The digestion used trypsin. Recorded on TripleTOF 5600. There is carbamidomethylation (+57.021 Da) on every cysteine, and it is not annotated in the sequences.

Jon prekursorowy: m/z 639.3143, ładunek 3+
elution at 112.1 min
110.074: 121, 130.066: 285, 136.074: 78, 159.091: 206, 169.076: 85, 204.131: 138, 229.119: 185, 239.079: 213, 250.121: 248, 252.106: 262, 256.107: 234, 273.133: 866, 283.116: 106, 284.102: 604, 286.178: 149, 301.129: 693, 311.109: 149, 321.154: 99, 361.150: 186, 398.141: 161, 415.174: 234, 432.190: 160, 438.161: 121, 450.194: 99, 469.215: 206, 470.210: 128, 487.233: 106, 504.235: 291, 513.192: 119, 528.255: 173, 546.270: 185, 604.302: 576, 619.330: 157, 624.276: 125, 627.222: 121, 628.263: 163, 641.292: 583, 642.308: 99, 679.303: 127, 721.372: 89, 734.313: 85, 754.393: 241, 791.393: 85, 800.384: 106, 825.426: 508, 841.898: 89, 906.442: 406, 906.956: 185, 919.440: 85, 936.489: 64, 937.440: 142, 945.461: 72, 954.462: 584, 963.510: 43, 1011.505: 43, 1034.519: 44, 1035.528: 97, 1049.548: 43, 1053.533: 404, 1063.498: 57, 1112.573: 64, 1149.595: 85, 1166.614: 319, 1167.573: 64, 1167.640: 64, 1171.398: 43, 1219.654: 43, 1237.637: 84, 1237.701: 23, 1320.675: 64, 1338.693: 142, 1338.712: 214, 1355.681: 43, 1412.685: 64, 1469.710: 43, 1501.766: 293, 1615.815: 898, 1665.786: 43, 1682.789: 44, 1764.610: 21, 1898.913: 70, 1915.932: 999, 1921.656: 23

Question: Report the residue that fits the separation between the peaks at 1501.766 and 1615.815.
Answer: The gap is 114.049, which matches asparagine (N), residue mass 114.043.

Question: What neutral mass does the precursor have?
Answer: Mass (neutral) 1914.921 Da, computed as (m/z − 1.00728) × 3.

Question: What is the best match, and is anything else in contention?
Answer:
* NWNYTALVEAIHNGEGK, probability 99%

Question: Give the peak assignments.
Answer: [(1915.93, "p"), (1615.82, "y15"), (273.13, "a2"), (301.13, "b2"), (284.10, "b2-NH3"), (954.46, "y9"), (641.29, "y6"), (825.43, "y8"), (1053.53, "y10"), (1166.61, "y11"), (1501.77, "y14"), (504.24, "y5"), (754.39, "y7"), (415.17, "b3"), (159.09, "immonium W"), (469.22, "y9-NH3++"), (229.12, "internal-VE"), (398.14, "b3-NH3"), (619.33, "y12++"), (286.18, "internal-TAL"), (937.44, "y9-NH3"), (1338.69, "y13"), (204.13, "y2"), (624.28, "y6-NH3"), (110.07, "immonium H"), (283.12, "b2-H2O"), (321.15, "y6++"), (1035.53, "y10-H2O"), (1149.60, "y11-NH3"), (1237.64, "y12"), (136.07, "immonium Y"), (945.46, "b8-NH3"), (1320.68, "y13-H2O"), (1412.69, "b12"), (1219.65, "y12-H2O")]

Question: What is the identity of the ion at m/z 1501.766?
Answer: Ion y14 is the peak at m/z 1501.766: the last 14 residues (YTALVEAIHNGEGK), charge 1+.

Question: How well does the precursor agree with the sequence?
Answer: The theoretical value, m/z 639.3148, yields a relative error of -0.7 ppm.